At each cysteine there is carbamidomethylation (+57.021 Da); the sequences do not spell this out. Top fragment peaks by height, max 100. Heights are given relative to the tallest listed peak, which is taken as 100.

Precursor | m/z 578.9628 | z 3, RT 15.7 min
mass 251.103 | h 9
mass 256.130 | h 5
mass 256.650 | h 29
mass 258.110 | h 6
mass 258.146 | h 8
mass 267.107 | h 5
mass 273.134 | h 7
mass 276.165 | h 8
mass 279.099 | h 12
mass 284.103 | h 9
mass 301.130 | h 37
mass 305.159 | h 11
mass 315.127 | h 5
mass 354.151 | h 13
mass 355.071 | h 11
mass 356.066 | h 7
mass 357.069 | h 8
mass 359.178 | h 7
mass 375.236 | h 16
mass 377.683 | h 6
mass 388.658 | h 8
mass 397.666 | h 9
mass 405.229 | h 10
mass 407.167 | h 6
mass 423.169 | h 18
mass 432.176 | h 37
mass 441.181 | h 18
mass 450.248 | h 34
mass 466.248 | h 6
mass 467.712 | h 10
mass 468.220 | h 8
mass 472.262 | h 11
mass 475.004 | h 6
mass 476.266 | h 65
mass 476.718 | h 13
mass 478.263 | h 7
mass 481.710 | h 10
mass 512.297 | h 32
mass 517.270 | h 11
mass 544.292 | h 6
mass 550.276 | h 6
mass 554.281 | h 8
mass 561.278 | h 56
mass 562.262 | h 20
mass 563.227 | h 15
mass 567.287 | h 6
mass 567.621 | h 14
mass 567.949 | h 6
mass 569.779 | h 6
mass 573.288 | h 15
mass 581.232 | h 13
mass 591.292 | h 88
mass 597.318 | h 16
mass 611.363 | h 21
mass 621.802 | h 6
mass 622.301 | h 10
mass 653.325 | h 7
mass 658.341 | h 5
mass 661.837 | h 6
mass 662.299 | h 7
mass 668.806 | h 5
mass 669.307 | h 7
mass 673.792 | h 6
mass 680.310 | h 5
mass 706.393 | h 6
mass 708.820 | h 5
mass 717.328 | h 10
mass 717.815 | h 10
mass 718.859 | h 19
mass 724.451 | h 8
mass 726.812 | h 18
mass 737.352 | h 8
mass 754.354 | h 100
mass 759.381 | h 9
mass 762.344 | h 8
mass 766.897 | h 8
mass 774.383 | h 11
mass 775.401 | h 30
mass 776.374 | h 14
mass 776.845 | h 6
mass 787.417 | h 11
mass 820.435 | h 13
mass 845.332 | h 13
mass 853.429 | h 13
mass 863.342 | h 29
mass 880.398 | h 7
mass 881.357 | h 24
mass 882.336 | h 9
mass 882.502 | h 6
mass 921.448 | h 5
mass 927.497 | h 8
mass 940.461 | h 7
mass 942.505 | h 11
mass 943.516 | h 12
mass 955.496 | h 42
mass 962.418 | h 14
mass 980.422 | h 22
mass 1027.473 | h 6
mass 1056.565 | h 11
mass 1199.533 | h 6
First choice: GQLNEHNSMLVHVTR (tentative, 50%); else GQINEHNSMLVHVTR (tentative, 50%)
Neutral mass: 1733.867 Da
Explained peaks (first sequence):
  276.165 y2
  375.236 y3
  512.297 y4
  256.650 y4++
  611.363 y5
  724.451 y6
  942.505 y8
  1056.565 y9
  597.318 y10++
  661.837 y11++
  718.859 y12++
  775.401 y13++
  517.270 y13+++
  880.398 b8
  653.325 y11-NH3++
  766.897 y13-NH3++
  662.299 b6-NH3
  573.288 precursor-NH3+++
  943.516 y8 isotope

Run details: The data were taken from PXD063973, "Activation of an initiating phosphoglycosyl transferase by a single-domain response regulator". Sample source (organism): Myxococcus xanthus DK 1622. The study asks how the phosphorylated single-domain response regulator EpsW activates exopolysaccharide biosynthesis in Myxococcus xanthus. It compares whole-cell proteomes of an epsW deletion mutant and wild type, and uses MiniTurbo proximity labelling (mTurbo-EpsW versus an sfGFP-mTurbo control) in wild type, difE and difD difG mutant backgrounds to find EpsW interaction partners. Conditions of this sample: strain: DK1622 background; material: cells. Protease used: trypsin. MS instrument: Orbitrap Exploris 480 | fragmentation: HCD.